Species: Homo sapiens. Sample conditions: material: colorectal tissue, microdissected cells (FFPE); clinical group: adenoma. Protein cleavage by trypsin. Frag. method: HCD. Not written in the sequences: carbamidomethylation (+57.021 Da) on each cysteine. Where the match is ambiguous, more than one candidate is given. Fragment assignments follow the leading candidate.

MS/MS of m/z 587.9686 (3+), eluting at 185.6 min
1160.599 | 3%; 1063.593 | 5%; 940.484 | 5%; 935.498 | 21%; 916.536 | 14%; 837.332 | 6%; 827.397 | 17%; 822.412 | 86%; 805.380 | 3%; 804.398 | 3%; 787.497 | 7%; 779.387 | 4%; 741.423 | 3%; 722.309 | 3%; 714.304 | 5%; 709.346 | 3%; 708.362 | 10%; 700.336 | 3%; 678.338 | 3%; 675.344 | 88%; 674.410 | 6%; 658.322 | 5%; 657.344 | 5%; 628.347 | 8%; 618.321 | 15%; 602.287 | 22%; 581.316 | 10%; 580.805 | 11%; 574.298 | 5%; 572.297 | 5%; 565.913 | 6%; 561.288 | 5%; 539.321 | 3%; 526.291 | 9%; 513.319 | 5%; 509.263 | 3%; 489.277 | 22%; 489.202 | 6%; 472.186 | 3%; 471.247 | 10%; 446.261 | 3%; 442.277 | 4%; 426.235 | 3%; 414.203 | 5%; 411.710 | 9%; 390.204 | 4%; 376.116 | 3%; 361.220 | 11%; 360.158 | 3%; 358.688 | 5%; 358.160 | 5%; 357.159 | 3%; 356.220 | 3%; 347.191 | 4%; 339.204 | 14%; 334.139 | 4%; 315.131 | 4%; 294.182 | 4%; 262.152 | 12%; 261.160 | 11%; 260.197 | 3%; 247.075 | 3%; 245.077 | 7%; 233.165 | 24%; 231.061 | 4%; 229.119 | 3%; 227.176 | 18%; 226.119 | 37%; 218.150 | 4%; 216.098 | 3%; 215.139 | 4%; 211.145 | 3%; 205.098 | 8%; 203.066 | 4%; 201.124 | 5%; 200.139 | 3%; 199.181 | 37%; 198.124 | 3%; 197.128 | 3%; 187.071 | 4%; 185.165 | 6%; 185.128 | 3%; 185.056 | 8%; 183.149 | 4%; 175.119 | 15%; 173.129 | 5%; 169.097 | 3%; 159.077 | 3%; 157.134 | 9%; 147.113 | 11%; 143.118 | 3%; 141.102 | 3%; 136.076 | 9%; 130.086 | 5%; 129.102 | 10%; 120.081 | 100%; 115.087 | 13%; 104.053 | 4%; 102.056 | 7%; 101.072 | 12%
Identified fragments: 175.119 y1 +R; 262.152 y2 +S; 361.220 y3 +V; 489.277 y4 +Q; 618.321 y5 +E; 675.344 y6 +G; 822.412 y7 +F; 411.710 y7++; 935.498 y8 +I; 1160.599 y10 +PQ; 580.805 y10++; 227.176 b2 +LL; 356.220 b3 +E; 471.247 b4 +D; 602.287 b5 +M; 827.397 b7 +PQ; 940.484 b8 +I; 658.322 y6-NH3; 804.398 y7-H2O; 805.380 y7-NH3; 572.297 y10-NH3++; 199.181 a2; 159.077 GE-CO internal; 187.071 GE internal; 198.124 PQ-CO internal; 205.098 FG internal; 226.119 PQ internal; 233.165 IF-CO internal; 245.077 ED internal; 247.075 DM internal; 261.160 IF internal; 315.131 GEQ internal; 334.139 FGE internal; 339.204 PQI internal; 357.159 MPQ internal; 358.160 LED internal; 376.116 EDM internal; 472.186 DMPQ internal; 489.202 LEDM internal; 101.072 immonium Q; 102.056 immonium E; 104.053 immonium M; 120.081 immonium F
Best hit: LLEDMPQIFGEQVSR (99%)
Calculated monoisotopic mass: 1760.8767 Da | Bond coverage: 12 of 14 | Species: Homo sapiens | Measured neutral mass: 1760.884 Da